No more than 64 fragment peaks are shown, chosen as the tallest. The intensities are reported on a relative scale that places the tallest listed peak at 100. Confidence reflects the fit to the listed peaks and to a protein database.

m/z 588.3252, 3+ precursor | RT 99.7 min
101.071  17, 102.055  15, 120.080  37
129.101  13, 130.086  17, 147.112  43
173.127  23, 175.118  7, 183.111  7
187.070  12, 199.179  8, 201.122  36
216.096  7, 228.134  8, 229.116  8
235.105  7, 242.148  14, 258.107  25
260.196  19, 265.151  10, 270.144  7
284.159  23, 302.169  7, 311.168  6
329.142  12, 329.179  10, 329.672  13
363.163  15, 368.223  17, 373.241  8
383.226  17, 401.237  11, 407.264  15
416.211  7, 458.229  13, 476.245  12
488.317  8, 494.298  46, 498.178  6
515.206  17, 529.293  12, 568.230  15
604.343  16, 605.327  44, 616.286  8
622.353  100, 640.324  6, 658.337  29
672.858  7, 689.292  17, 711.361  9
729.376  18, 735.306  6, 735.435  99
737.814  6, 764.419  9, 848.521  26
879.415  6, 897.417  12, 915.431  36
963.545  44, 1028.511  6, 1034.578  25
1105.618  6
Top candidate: ISTVQEAADLIQSFIK
How sure: almost certain
Modifications: none
Chemical formula: C79H131N19O26
Calculated mass: 1761.9513 Da
Error: +1.4 ppm
Explained intensity: 87%
Backbone bonds with an ion: 14 of 15
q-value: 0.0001
Observed mass: 1761.954 Da
Residues whose order the peaks leave open: I1-S2
Annotation:
  147.112 y1
  260.196 y2
  407.264 y3
  494.298 y4
  622.353 y5
  735.435 y6
  368.223 y6++
  848.521 y7
  963.545 y8
  1034.578 y9
  1105.618 y10
  201.122 b2
  302.169 b3
  401.237 b4
  529.293 b5
  658.337 b6
  729.376 b7
  915.431 b9
  1028.511 b10
  129.101 y1-H2O
  130.086 y1-NH3
  604.343 y5-H2O
  605.327 y5-NH3
  672.858 y12-H2O++
  183.111 b2-H2O
  284.159 b3-H2O
  383.226 b4-H2O
  640.324 b6-H2O
  711.361 b7-H2O
  897.417 b9-H2O
  173.127 a2
  373.241 a4
  187.070 AD internal
  216.096 QS internal
  228.134 VQ internal
  229.116 DL internal
  235.105 SF internal
  242.148 IQ internal
  258.107 QE internal
  311.168 TVQ-H2O internal
  329.142 QEA internal
  329.179 TVQ internal
  363.163 QSF internal
  416.211 STVQ internal
  476.245 IQSF internal
  101.071 imm. Q
  102.055 imm. E
  120.080 imm. F

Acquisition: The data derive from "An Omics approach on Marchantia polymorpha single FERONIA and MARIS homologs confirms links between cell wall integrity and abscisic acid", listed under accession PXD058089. The sample comes from Marchantia polymorpha. Experimental condition: run type: fraction series; material: thallus with rhizoids; pooled conditions: Tak-1, Tak-2, Mpfer-1, Mpmri-1; extract: strong cation exchange fractionation; fraction: SCX fraction 7. Proteolytic enzyme: trypsin. Tandem mass spectra were obtained on Q Exactive Plus by means of HCD fragmentation.